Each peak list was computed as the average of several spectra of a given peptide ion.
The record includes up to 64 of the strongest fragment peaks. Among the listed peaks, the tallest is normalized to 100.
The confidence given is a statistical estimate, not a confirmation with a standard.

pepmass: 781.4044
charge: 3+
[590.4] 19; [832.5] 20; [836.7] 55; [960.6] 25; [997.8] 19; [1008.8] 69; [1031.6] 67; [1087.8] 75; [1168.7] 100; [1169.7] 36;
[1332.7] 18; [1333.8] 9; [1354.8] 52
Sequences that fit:
* APSAATATGFLSVHAQEQSELVK, 0.90
PTMs: none
Cleavages seen: 8 of 22
Order taken from the database: A1-P2, S3-A4, A5-T8, G9-L11, S12-V13, E17-K23
Peak labels:
ion	m/z
y7	832.5
y8	960.6
y9	1031.6
y10	1168.7
y12	1354.8
y15++	836.7
y19++	1008.8
y21++	1087.8
y10 M+1	1169.7

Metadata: Organism: Zea mays. Fragmentation by HCD. Fragments were measured at unit resolution, so match them within 0.5 m/z.